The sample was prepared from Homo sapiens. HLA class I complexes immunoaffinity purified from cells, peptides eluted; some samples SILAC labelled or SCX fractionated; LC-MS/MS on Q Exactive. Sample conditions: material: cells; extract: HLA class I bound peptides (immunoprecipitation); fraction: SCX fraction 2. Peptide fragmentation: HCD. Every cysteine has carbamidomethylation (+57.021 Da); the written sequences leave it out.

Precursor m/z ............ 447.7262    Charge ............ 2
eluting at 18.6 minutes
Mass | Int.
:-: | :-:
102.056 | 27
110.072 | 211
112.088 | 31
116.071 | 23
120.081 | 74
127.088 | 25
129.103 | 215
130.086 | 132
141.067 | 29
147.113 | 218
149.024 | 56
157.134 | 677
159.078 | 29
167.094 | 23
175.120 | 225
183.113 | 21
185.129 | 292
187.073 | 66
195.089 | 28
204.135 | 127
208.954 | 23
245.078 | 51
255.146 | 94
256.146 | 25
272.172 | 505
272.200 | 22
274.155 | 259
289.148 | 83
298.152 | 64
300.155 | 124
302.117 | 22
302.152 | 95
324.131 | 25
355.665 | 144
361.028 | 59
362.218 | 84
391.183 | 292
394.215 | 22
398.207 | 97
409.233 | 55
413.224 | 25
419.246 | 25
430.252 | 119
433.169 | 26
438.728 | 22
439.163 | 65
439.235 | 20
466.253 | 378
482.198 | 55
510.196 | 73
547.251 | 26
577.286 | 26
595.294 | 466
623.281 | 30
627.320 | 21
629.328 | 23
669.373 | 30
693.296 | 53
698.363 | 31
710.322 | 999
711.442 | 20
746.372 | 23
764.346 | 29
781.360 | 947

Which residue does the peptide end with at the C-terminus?
Arginine, i.e. R.

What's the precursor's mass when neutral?
Applying (m/z − 1.00728) × 2 yields 893.438 Da.

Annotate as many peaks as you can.
175.120 = y1 +R; 272.172 = y2 +P; 409.233 = y3 +H; 466.253 = y4 +G; 595.294 = y5 +E; 298.152 = y5^2; 710.322 = y6 +D; 355.665 = y6^2; 781.360 = y7 +A; 391.183 = y7^2; 185.129 = b2 +IA; 300.155 = b3 +D; 623.281 = b6 +EGH; 255.146 = y2-NH3; 577.286 = y5-H2O; 289.148 = y5-H2O^2; 693.296 = y6-NH3; 157.134 = a2; 159.078 = int AD-CO; 167.094 = int GH-CO; 187.073 = int AD; 195.089 = int GH; 245.078 = int DE; 324.131 = int EGH; 102.056 = imm. E; 110.072 = imm. H; 112.088 = imm. R-NH3

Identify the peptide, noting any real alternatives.
IADEGHPR, probability 0.99

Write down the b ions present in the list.
b2, b3 and b6.

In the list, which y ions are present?
y1, y2, y3, y4, y5, y6 and y7.

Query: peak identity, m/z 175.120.
mz=175.120; ion=y1; description=the last residue (R), charge 1+

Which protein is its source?
RNA polymerase-associated protein CTR9 homolog (CTR9, Q6PD62), residues 1028 to 1035.